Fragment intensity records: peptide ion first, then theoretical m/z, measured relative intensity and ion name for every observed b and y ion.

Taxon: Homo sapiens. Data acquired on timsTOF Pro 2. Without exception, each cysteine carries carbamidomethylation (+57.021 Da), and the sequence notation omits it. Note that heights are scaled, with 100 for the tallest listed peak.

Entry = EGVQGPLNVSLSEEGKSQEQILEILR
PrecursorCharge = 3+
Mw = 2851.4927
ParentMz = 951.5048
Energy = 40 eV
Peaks
	187.07[51] = b2+
	286.14[46] = b3+
	288.20[27] = y2+
	401.29[14] = y3+
	414.20[36] = b4+
	471.22[64] = b5+
	530.33[52] = y4+
	643.41[25] = y5+
	707.41[65] = y12++
	756.50[17] = y6+
	771.93[61] = y13++
	795.40[13] = b8+
	836.45[49] = y14++
	879.97[55] = y15++
	884.56[29] = y7+
	980.02[43] = y17++
	1013.60[12] = y8+
	1029.56[43] = y18++
	1086.58[39] = y19++
	1141.66[29] = y9+
	1143.12[94] = y20++
	1181.62[25] = b12+
	1191.65[76] = y21++
	1220.16[100] = y22++
	1284.19[36] = y23++
	1413.81[46] = y12+
	1439.70[12] = b14+
	1671.89[31] = y14+
$$$$

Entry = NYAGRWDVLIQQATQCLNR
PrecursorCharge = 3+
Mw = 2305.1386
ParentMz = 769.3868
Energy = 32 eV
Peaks
	278.11[35] = b2+
	289.16[54] = y2+
	345.67[34] = y5++
	402.25[54] = y3+
	406.17[59] = b4+
	431.71[33] = y7++
	432.19[82] = b7++
	481.73[52] = b8++
	495.74[12] = y8++
	538.27[26] = b9++
	559.77[30] = y9++
	562.27[62] = b5+
	562.28[94] = y4+
	594.81[70] = b10++
	616.31[27] = y10++
	658.84[23] = b11++
	672.86[47] = y11++
	690.34[24] = y5+
	722.87[35] = b12++
	758.39[42] = b13++
	791.38[100] = y6+
	862.42[44] = y7+
	863.38[42] = b7+
	952.96[53] = b16++
	962.45[65] = b8+
	990.48[26] = y8+
	1015.02[46] = y17++
	1075.53[46] = b9+
	1118.54[58] = y9+
	1188.62[23] = b10+
	1316.67[52] = b11+
	1515.77[13] = b13+
$$$$

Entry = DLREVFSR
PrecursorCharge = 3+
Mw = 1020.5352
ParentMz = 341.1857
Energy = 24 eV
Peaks
	229.12[100] = b2+
	262.15[43] = y2+
	385.22[52] = b3+
	397.22[13] = y6++
	409.22[83] = y3+
	453.76[20] = y7++
	508.29[38] = y4+
	514.26[13] = b4+
	613.33[29] = b5+
	637.33[28] = y5+
$$$$

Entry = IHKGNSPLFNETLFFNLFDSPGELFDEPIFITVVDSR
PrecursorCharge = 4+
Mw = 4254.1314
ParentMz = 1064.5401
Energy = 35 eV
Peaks
	262.15[13] = y2+
	377.18[62] = y3+
	424.24[88] = b8++
	468.76[14] = y8++
	476.25[42] = y4+
	554.80[88] = b10++
	573.83[97] = y10++
	575.31[13] = y5+
	676.36[77] = y6+
	695.86[33] = y12++
	726.39[38] = b13++
	789.45[24] = y7+
	799.92[33] = b14++
	930.48[84] = b16++
	936.51[100] = y8+
	967.50[12] = y17++
	994.55[49] = b9+
	1049.60[12] = y9+
	1060.55[13] = b18++
	1068.53[47] = y19++
	1118.07[12] = b19++
	1146.65[28] = y10+
	1161.58[27] = b20++
	1238.62[12] = b22++
	1255.63[52] = y22++
	1275.69[60] = y11+
	1359.68[12] = b24++
	1390.72[12] = y12+
	1433.22[13] = b25++
	1490.73[52] = b26++
	1555.25[51] = b27++
$$$$

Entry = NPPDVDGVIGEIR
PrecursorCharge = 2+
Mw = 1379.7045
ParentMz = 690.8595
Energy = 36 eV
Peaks
	288.20[76] = y2+
	417.25[46] = y3+
	424.18[48] = b4+
	474.27[66] = y4+
	587.35[52] = y5+
	686.42[9] = y6+
	743.44[100] = y7+
	858.47[69] = y8+
	957.54[12] = y9+
	1072.56[20] = y10+
	1169.62[77] = y11+
	1266.67[10] = y12+
$$$$

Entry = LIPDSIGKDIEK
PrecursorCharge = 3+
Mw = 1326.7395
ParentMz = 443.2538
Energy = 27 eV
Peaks
	445.25[45] = y8++
	504.27[100] = y4+
	551.29[43] = y10++
	632.36[32] = y5+
	689.38[93] = y6+
	802.47[72] = y7+
	889.50[39] = y8+
	1004.53[54] = y9+
$$$$

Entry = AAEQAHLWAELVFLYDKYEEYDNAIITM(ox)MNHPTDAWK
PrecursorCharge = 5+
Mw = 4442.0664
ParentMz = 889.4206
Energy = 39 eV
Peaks
	454.22[43] = b8++
	519.26[17] = y4+
	554.26[36] = b10++
	623.77[36] = y10++
	660.34[17] = b12++
	674.29[100] = y11++
	717.36[62] = y6+
	721.36[21] = b7+
	730.84[83] = y12++
	787.38[40] = y13++
	822.90[71] = y14++
	1107.52[88] = b10+
	1204.08[17] = b20++
	1229.54[36] = y20++
	1343.13[22] = b22++
	1347.58[55] = y11+
$$$$

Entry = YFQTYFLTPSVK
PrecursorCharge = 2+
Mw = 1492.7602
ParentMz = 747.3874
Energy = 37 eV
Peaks
	246.18[100] = y2+
	311.14[29] = b2+
	333.21[12] = y3+
	430.27[83] = y4+
	439.20[62] = b3+
	531.31[86] = y5+
	540.25[24] = b4+
	644.40[32] = y6+
	703.31[22] = b5+
	791.47[68] = y7+
	954.53[64] = y8+
	1055.58[34] = y9+
	1064.51[62] = b8+
	1183.64[24] = y10+
	1330.70[22] = y11+
$$$$

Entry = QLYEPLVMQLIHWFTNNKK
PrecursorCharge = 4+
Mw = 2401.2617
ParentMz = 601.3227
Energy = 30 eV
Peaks
	389.25[81] = y3+
	405.21[33] = b3+
	503.29[69] = y4+
	534.26[34] = b4+
	537.78[66] = y8++
	594.32[51] = y9++
	604.34[49] = y5+
	631.31[15] = b5+
	650.86[73] = y10++
	714.89[76] = y11++
	744.39[19] = b6+
	751.41[51] = y6+
	780.41[34] = y12++
	829.95[100] = y13++
	935.01[15] = y15++
	937.49[16] = y7+
	1074.55[70] = y8+
	1300.72[15] = y10+
$$$$

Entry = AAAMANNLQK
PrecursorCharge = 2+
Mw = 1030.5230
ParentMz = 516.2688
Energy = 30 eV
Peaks
	502.30[100] = y4+
	616.34[22] = y5+
	687.38[74] = y6+
	818.42[70] = y7+
	889.46[59] = y8+
$$$$

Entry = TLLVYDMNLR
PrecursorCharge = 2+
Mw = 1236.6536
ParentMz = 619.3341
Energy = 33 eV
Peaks
	215.14[7] = b2+
	288.20[23] = y2+
	328.22[31] = b3+
	402.25[12] = y3+
	427.29[13] = b4+
	533.29[100] = y4+
	648.31[13] = y5+
	811.38[53] = y6+
	910.45[27] = y7+
	1023.53[36] = y8+
	1136.61[8] = y9+
$$$$

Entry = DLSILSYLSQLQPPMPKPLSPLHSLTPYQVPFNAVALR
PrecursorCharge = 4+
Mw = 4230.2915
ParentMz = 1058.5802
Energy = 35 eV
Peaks
	444.26[100] = y8++
	542.32[50] = b5+
	629.35[37] = b6+
	687.88[43] = y12++
	792.41[41] = b7+
	887.51[15] = y8+
	905.50[35] = b8+
	992.53[15] = b9+
	1061.58[19] = b19++
	1120.59[69] = b10+
	1233.67[84] = b11+
	1361.73[35] = b12+
	1435.79[46] = y26++
	1686.88[15] = b15+
$$$$